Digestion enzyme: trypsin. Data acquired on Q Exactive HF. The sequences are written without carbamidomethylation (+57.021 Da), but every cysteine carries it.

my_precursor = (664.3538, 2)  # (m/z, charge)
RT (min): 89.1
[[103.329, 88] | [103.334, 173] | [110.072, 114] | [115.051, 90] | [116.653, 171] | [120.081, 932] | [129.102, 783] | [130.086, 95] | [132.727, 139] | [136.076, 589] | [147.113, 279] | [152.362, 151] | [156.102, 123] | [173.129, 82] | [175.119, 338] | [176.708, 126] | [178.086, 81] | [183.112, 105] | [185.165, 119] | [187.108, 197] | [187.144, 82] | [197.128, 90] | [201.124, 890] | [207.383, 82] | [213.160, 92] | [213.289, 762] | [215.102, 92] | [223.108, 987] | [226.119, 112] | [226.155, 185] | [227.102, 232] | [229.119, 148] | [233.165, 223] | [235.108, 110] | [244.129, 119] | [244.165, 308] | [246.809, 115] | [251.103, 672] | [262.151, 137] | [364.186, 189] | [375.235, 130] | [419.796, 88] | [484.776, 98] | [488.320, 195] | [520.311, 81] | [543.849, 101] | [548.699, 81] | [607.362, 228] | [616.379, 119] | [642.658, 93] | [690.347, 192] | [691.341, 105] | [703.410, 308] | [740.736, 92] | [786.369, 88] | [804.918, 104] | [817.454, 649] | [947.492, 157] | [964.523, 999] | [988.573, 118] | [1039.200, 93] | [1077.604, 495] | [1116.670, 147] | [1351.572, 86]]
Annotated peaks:
964.523,y8
223.108,a2
120.081,immonium F
201.124,int LS
251.103,b2
817.454,y7
136.076,immonium Y
1077.604,y9
175.119,y1
703.410,y6
488.320,y4
364.186,b3
947.492,y8-NH3
262.151,y2
375.235,y3
616.379,y5
183.112,int LS-H2O
173.129,int LS-CO
Possible sequences:
#1 SYLFNSQLLSR [0.99]
PTMs: none | Chemical formula: C60H94N16O18 | Monoisotopic mass: 1326.6932 Da | Intensity explained: 52% | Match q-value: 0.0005 | Measured neutral mass: 1326.693 Da